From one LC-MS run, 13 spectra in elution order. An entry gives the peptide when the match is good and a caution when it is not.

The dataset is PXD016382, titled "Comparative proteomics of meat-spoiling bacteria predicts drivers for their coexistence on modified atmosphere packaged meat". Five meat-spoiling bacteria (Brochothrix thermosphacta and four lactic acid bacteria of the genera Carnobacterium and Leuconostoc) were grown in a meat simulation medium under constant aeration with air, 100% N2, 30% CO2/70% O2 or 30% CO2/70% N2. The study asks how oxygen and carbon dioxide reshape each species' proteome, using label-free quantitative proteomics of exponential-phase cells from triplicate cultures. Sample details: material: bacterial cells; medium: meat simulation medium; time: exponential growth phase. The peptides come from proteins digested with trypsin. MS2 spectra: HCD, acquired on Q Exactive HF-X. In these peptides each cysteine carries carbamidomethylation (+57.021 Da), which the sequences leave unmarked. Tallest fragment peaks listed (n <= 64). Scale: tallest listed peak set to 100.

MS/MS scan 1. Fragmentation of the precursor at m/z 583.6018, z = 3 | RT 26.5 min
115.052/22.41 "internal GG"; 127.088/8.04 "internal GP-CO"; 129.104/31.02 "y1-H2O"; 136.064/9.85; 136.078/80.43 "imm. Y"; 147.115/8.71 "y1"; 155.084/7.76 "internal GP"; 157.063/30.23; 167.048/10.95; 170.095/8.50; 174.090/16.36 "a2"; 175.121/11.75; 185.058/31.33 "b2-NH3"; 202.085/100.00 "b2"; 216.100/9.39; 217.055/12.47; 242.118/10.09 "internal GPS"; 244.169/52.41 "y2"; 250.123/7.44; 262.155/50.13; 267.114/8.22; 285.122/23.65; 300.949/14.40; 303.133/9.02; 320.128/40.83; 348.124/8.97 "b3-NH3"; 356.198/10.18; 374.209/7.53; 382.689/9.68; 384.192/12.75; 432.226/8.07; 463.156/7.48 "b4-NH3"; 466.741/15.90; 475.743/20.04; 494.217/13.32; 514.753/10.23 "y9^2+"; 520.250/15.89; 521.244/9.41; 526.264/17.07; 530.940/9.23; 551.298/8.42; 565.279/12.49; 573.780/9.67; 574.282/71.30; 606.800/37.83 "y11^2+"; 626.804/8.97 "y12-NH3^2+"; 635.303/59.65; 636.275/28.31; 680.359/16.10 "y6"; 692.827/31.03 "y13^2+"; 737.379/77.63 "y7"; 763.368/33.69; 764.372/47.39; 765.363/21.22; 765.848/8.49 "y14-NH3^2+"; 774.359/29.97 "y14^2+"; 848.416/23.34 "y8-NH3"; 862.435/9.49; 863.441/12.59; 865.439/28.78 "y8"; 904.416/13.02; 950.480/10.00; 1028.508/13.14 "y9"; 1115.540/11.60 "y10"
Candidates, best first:
1. SNYDGPSYQGGQNHPK (confidence 99%)

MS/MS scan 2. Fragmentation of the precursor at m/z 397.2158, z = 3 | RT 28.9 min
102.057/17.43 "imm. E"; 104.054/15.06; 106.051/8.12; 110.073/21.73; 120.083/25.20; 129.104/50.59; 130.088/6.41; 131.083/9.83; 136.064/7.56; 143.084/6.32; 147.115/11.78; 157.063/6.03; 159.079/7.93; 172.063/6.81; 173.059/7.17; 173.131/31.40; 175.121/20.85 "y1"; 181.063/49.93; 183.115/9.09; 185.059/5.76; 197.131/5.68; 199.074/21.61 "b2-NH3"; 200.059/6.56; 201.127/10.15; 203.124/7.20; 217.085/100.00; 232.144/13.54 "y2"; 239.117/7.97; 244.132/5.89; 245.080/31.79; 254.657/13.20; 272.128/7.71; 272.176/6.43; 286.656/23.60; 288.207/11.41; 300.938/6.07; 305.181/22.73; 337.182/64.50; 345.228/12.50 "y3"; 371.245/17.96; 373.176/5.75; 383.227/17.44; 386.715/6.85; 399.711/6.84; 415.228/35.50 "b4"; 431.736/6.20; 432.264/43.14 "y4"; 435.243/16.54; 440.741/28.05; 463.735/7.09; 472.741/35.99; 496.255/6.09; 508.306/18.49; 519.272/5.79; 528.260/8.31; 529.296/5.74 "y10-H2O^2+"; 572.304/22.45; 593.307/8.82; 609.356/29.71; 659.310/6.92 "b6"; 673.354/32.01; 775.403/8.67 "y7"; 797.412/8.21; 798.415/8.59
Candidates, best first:
1. NTAKDEVSLGR (confidence 99%)

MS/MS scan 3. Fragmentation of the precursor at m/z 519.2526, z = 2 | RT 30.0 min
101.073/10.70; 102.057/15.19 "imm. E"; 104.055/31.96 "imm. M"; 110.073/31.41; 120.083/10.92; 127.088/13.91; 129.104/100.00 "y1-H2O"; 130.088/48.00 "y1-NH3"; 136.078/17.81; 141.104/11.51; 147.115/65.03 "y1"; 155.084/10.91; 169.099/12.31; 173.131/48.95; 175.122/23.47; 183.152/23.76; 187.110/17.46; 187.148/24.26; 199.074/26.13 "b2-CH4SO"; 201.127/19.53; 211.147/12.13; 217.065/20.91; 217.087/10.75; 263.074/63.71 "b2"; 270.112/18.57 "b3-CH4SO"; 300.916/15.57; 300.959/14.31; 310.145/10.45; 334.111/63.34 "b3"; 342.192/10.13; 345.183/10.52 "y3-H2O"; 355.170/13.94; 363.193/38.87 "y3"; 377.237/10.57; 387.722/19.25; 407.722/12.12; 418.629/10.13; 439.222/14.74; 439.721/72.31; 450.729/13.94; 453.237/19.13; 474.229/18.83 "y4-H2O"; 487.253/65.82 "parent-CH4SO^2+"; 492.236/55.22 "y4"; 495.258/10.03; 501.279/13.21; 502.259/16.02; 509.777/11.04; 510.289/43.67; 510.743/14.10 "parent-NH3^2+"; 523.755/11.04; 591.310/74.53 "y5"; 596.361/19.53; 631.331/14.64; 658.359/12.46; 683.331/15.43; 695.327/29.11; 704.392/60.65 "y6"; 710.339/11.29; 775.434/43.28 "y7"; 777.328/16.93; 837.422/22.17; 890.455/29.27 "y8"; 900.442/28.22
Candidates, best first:
1. M[+15.9949]DALVESEK (confidence 99%)

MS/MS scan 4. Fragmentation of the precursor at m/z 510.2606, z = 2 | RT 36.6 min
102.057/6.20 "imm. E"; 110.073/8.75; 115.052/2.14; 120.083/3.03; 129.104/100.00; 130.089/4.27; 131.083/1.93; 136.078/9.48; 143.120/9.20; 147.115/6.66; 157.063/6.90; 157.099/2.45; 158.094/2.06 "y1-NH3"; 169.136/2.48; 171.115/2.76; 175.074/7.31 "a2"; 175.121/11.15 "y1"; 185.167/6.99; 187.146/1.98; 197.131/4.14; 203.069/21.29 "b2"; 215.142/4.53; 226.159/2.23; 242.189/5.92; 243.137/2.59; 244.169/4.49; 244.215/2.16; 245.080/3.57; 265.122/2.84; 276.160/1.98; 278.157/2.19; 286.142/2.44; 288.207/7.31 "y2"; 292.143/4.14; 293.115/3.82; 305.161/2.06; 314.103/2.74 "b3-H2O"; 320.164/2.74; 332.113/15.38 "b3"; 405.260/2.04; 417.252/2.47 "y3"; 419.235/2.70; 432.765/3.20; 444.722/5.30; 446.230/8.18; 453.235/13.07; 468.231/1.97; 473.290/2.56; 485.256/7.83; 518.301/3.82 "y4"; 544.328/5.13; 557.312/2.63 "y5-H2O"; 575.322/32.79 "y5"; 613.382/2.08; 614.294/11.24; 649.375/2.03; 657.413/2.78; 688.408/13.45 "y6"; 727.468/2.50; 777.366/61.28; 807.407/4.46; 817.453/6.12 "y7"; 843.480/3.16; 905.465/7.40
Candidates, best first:
1. SDELGTEIR (confidence 50%)
2. SDELGTELR (confidence 50%)

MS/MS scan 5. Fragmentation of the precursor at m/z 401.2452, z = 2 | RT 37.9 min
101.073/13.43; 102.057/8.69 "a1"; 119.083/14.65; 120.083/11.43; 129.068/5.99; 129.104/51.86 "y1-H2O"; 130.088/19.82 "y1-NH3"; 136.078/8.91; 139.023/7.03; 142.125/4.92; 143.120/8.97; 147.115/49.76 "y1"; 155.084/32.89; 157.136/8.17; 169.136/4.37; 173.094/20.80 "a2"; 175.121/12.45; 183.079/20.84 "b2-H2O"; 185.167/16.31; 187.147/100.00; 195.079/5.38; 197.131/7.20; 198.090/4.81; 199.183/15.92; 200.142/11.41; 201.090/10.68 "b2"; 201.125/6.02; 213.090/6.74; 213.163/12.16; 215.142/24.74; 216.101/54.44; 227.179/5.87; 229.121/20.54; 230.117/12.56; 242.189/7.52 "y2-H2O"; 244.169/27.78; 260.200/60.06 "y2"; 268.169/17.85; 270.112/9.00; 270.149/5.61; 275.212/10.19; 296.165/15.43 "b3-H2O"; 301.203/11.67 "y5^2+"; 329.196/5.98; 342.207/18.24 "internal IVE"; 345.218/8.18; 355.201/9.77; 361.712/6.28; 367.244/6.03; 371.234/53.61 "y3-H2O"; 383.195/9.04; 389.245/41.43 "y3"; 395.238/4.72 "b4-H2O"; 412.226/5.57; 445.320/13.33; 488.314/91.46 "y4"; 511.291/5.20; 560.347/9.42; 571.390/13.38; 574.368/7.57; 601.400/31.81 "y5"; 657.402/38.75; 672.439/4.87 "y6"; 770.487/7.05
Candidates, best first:
1. EAIVEIK (confidence 99%)

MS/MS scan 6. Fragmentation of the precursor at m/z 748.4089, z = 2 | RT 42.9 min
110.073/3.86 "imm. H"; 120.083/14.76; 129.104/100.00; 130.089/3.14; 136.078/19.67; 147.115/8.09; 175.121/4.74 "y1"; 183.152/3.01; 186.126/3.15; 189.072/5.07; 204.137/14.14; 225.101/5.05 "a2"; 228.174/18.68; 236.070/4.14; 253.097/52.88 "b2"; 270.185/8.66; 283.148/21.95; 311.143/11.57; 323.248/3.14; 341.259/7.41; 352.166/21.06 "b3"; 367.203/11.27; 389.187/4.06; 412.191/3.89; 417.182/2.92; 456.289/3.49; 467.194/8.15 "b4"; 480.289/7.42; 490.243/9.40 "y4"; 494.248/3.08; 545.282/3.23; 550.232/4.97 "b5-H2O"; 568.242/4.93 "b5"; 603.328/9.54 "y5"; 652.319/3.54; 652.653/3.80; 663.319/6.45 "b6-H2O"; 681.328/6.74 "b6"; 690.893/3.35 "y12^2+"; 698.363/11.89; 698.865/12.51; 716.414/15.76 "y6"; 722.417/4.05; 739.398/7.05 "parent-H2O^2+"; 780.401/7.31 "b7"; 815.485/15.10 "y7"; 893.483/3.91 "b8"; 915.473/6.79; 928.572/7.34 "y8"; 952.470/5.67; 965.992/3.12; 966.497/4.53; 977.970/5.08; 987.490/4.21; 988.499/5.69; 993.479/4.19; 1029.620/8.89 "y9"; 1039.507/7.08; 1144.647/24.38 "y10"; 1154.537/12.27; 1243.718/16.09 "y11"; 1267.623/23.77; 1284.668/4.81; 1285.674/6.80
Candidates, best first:
1. DHVDTLVIISNNR (confidence 99%)
Likely co-fragmented peptide: VKLDSDDLELYGK (2+, m/z 747.90): y1 147.115, y2 204.137, b2 228.174, b3 341.259, y3 367.203, b4 456.289, y4 480.289, y6 722.417, y8 952.470, y9 1039.507, y10 1154.537, y11 1267.623

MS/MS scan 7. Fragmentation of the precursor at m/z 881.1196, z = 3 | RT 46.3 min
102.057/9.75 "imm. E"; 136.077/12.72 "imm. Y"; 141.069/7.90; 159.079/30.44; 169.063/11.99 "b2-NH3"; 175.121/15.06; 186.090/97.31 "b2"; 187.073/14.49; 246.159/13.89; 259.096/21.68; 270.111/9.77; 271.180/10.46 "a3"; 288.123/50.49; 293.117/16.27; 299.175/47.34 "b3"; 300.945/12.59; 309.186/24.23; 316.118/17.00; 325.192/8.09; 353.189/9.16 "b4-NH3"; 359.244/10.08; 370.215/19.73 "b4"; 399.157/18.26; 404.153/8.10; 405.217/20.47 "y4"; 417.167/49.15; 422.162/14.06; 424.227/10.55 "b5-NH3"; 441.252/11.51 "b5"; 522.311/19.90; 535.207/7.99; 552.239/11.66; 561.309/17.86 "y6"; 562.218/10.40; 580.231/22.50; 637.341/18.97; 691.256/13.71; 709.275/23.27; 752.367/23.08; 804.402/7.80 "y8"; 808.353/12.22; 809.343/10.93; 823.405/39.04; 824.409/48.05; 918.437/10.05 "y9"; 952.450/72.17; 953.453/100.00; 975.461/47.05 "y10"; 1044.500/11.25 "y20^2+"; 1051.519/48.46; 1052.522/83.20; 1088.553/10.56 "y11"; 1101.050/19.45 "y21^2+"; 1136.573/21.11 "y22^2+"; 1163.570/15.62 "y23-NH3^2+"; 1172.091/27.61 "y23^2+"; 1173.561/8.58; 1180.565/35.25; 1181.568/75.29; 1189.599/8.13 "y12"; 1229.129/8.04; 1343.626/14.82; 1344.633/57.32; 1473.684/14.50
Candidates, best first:
1. ANIAALNQIHYDGATIGNNEGVGNSK (confidence 90%)
Likely co-fragmented peptide: TGEEYEVEADDYLAR (2+, m/z 880.40): b2 159.079, y1 175.121, y2 246.159, b3 288.123, y3 359.244, b4 417.167, y4 522.311, b5 580.231, y5 637.341, b6 709.275, y6 752.367, b7 808.353, y7 823.405, y8 952.450, y9 1051.519, y10 1180.565, y11 1343.626

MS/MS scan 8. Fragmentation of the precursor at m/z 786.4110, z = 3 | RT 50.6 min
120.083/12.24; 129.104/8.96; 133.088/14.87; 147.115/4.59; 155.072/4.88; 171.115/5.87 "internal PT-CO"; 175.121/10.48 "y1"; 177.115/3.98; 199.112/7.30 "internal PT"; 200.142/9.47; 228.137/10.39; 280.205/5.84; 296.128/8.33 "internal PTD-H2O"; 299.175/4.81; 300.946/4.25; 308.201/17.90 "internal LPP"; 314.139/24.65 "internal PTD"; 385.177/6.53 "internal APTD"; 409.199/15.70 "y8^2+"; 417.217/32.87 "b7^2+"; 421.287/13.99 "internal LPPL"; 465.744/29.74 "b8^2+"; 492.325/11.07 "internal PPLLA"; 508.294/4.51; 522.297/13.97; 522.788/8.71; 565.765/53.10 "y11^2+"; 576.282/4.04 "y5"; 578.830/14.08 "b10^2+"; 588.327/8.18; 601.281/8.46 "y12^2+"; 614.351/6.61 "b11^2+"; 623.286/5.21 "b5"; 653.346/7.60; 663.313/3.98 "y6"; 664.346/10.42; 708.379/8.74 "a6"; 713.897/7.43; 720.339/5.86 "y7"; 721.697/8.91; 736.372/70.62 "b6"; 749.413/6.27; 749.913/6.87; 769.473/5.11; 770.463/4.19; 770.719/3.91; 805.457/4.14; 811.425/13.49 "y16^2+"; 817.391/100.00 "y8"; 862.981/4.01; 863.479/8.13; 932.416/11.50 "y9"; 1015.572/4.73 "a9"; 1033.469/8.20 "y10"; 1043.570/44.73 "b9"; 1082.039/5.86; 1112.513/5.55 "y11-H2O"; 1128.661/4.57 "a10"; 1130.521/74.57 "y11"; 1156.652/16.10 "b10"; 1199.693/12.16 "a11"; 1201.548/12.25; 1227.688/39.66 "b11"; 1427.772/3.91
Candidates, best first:
1. RSYDTLPPLLAPTDPGSATNDR (confidence 99%)

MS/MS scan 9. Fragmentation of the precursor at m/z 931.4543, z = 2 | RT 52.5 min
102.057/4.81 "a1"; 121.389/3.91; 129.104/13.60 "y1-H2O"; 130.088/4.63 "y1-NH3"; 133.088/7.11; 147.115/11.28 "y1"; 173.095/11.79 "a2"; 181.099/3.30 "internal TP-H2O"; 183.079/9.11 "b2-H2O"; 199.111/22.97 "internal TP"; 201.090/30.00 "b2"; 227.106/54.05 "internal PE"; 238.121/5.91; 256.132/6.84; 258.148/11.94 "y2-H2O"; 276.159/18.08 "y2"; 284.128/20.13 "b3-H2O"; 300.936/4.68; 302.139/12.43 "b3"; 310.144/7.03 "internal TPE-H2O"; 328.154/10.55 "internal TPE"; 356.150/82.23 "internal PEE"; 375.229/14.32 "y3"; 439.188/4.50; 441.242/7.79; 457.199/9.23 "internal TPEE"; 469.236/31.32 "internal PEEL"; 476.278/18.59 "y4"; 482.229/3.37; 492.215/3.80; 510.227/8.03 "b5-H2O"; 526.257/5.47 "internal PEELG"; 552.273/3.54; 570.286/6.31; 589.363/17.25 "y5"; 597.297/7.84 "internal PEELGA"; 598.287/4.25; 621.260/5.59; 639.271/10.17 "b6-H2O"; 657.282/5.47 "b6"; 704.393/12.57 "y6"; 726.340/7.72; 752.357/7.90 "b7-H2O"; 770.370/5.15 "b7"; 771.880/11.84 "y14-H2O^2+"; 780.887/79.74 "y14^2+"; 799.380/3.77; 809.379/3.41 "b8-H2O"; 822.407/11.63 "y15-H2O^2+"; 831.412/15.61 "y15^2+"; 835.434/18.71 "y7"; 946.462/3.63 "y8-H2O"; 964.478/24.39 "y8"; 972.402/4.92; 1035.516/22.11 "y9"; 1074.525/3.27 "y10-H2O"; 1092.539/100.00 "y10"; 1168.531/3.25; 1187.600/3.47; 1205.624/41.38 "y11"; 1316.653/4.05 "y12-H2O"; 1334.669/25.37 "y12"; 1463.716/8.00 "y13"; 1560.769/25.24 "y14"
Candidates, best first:
1. EATPEELGAEMDLTVEK (confidence 99%)

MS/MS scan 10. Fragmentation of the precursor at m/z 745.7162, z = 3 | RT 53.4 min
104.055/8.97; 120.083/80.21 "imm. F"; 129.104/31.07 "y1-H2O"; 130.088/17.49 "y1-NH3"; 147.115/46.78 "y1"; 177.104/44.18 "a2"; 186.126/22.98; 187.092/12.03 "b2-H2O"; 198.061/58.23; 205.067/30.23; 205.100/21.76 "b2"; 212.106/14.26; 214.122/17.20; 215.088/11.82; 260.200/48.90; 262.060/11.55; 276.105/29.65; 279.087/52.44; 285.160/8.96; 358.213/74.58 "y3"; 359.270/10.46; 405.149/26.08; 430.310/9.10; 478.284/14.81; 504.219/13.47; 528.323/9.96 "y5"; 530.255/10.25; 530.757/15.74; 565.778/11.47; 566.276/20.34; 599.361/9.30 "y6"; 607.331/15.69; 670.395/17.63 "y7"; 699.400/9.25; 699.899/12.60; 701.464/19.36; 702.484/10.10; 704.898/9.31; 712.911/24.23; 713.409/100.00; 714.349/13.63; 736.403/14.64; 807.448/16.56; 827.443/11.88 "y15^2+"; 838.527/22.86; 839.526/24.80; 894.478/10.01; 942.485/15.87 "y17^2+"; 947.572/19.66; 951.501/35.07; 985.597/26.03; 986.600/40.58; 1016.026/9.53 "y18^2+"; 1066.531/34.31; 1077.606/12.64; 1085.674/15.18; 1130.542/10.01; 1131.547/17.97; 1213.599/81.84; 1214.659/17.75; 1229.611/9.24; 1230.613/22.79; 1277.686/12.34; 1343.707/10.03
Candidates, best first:
1. GFFTESYTEDKFIAAGIPNK (confidence 90%)
Likely co-fragmented peptide: M[+15.9949]GAEVFHSLAAVLK (2+, m/z 744.91): b2 205.067, y2 260.200, b3 276.105, y3 359.270, b4 405.149, y4 430.310, b5 504.219, y7 701.464, y8 838.527, y9 985.597, b11 1130.542, b12 1229.611

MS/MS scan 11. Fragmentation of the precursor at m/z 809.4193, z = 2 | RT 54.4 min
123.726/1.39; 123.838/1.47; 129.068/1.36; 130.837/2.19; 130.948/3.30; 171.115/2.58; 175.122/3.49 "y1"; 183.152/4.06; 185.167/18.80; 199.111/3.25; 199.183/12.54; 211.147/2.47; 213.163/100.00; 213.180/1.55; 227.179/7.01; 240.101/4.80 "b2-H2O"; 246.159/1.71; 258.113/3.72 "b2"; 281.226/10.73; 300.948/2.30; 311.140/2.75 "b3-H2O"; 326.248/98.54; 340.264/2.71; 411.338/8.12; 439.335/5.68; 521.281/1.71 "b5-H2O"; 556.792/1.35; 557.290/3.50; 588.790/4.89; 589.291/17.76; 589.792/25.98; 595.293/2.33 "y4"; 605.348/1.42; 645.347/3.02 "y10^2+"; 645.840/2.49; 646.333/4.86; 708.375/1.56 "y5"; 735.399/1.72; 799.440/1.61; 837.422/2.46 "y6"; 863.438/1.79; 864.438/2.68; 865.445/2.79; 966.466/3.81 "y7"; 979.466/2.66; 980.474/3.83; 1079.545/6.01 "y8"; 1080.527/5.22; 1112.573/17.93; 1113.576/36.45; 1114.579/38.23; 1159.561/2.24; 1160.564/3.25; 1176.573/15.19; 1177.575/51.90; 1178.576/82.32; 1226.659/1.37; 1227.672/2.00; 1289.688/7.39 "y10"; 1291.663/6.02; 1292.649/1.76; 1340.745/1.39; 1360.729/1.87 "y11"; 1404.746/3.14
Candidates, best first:
1. EQAPILEEIYQER (confidence 85%)
Likely co-fragmented peptide: VLLIPTDEEVM[+15.9949]IAR (2+, m/z 807.95): b2 213.163, y2 246.159, b3 326.248, b4 439.335, y5 605.348, y7 863.438, y10 1176.573

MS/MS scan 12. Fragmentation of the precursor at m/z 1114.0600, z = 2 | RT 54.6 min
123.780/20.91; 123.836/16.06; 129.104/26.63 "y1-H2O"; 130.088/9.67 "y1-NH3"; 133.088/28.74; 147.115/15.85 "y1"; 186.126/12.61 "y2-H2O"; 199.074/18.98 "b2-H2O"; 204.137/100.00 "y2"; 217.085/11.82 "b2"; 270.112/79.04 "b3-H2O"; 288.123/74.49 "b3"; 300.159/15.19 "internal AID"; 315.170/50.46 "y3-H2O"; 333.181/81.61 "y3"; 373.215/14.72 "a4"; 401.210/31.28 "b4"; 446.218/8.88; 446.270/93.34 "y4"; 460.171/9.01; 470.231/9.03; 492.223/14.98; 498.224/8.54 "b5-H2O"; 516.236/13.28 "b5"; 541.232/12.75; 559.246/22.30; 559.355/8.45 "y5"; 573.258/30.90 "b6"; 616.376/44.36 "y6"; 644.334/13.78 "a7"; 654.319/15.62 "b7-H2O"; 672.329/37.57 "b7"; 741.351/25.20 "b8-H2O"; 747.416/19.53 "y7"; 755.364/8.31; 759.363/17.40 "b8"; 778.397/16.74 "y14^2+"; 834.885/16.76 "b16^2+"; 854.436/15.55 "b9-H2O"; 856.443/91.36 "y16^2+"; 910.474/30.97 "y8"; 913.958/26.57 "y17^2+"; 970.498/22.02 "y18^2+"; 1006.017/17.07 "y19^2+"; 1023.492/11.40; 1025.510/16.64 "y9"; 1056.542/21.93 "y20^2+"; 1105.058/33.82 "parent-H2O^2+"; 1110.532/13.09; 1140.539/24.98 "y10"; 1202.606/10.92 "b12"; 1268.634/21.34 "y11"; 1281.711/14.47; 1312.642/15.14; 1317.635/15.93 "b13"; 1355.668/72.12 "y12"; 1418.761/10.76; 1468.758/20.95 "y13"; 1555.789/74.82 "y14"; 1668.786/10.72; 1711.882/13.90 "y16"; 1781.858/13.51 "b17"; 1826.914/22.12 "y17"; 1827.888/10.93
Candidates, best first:
1. DTAIDGVSISKDDYMGIIEGK (confidence 99%)

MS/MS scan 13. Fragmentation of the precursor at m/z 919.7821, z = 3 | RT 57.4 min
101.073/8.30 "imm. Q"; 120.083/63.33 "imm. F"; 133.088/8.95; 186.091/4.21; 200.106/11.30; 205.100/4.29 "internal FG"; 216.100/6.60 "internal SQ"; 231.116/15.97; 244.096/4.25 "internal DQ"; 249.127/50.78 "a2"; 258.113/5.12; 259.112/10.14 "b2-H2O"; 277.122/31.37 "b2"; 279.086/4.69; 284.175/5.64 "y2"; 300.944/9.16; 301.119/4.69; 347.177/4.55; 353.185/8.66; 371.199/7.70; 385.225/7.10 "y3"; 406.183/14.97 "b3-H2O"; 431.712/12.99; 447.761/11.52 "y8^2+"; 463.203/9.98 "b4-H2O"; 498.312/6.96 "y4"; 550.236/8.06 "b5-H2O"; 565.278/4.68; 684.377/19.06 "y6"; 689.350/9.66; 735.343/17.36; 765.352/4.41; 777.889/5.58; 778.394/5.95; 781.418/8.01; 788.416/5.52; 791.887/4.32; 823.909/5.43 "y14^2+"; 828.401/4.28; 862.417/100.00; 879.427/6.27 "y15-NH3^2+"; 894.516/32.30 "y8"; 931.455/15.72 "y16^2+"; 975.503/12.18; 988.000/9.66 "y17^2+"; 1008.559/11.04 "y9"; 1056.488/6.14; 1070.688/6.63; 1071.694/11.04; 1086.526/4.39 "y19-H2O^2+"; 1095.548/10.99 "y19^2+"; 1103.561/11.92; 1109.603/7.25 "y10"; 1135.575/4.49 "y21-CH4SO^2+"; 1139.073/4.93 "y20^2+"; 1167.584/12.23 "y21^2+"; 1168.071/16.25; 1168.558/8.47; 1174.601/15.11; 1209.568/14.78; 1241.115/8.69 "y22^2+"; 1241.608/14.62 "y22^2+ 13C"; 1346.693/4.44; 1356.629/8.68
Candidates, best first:
1. EFFGSSQLSQFM[+15.9949]DQTNPLGELTHK (confidence 99%)